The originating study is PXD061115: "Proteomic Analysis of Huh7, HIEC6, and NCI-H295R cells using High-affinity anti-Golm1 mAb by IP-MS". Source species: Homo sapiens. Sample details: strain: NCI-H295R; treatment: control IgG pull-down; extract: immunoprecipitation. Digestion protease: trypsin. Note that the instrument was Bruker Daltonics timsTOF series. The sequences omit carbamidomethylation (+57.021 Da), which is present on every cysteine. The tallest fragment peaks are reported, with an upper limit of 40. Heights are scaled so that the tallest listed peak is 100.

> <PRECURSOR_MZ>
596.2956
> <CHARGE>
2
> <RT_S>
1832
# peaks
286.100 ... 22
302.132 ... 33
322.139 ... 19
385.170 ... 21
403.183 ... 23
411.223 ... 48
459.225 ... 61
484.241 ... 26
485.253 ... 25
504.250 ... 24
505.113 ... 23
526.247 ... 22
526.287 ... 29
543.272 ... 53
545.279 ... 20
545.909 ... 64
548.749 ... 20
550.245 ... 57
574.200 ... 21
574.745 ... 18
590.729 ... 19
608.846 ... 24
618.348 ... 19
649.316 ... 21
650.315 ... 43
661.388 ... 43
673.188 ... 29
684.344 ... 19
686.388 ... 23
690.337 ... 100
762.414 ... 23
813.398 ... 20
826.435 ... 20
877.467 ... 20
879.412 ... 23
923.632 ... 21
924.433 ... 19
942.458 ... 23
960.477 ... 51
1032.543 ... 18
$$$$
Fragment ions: y5 543.272, y6 690.337, b3 302.132, b6 649.316, b9 960.477, y5-NH3 526.247, b5-H2O 484.241, b9-H2O 942.458, internal PDVV 411.223
Hits:
#1 DVSSLFPDVVN: 0.80